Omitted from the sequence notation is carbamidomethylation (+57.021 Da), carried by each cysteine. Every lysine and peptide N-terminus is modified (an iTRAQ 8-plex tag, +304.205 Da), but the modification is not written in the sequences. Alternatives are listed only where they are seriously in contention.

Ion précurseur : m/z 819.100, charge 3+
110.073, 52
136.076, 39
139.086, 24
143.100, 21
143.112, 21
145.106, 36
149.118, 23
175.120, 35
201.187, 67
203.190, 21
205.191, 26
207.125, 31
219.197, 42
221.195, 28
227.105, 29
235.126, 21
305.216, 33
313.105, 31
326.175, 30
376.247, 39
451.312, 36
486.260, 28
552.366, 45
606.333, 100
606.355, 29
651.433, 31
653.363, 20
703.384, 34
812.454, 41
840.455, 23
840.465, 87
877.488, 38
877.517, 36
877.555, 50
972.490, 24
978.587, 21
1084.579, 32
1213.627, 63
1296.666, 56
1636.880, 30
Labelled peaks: Imm-H (110.07); Imm-Y (136.08); b1 (376.25); y1 (451.31); y2 (552.37); b3 (606.33); y3 (651.43); b4 (703.38); a5 (812.45); b5 (840.46); y5 (877.52); y6 (978.59); b7 (1084.58); b8 (1213.63); b9-18 (1296.67)
Interpretation: ATEPHMLETYTPEVTK
Probability correct: 99%
Runners-up: none
PTMs: only the fixed ones
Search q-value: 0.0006
Residues the ladder does not order: T2-E3, M6-L7, T9-Y10, P12-E13

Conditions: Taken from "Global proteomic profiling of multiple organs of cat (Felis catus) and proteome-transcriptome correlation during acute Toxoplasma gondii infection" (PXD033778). The sample is from Felis catus. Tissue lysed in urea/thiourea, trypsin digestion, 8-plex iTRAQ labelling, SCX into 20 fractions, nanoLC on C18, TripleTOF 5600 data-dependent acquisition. Sample conditions: time: 7 days post-infection. Proteolytic enzyme: trypsin. For these measurements the instrument was TripleTOF 5600.